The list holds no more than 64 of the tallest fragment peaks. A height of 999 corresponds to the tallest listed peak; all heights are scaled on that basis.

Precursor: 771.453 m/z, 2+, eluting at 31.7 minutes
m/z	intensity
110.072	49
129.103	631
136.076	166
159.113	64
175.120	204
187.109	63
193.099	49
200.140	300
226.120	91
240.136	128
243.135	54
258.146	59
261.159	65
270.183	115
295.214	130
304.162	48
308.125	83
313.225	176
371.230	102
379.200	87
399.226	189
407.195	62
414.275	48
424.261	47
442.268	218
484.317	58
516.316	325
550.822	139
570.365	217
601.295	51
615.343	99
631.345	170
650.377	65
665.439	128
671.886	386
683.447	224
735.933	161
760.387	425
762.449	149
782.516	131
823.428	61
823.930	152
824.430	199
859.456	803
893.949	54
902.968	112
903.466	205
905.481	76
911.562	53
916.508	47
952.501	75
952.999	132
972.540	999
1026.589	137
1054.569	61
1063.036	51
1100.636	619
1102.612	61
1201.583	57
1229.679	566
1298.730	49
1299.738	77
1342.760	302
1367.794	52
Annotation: 175.120 -> y1 +R, 304.162 -> y2 +E, 516.316 -> y4 +LV, 631.345 -> y5 +D, 760.387 -> y6 +E, 859.456 -> y7 +V, 972.540 -> y8 +L, 1100.636 -> y9 +K, 550.822 -> y9²⁺, 1229.679 -> y10 +E, 615.343 -> y10²⁺, 1342.760 -> y11 +L, 671.886 -> y11²⁺, 735.933 -> y12²⁺ +K, 200.140 -> b2 +AK, 313.225 -> b3 +L, 442.268 -> b4 +E, 570.365 -> b5 +K, 683.447 -> b6 +L, 782.516 -> b7 +V, 911.562 -> b8 +E, 1026.589 -> b9 +D, 1367.794 -> b12 +LVE, 295.214 -> b3-H2O, 424.261 -> b4-H2O, 665.439 -> b6-H2O, 414.275 -> a4, 762.449 -> precursor-H2O²⁺, 240.136 -> internal-EK-H2O, 243.135 -> internal-LE, 258.146 -> internal-EK, 371.230 -> internal-KLE, 484.317 -> internal-LEKL
Candidate: AKLEKLVEDLVER (prob. 0.99)
Cleavages seen: 11 of 12
Residues the ladder does not order: L10-V11

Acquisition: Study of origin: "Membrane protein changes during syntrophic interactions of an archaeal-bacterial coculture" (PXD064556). The study covers Nitratidesulfovibrio vulgaris str. Hildenborough and Methanococcus maripaludis S2. The study examines how membrane proteins change when the methanogenic archaeon Methanococcus maripaludis grows in syntrophic coculture with the bacterium Desulfovibrio vulgaris. Monocultures of each partner and cocultures were grown anaerobically in CCMA medium to stationary phase, in 5 biological replicates each, and analysed by label-free proteomics. Recorded for this sample: material: whole cells; medium: CCMA medium, anaerobic, 37 °C; time: stationary phase. For digestion, trypsin was used. MS instrument: Orbitrap Exploris 480 | fragmentation: HCD.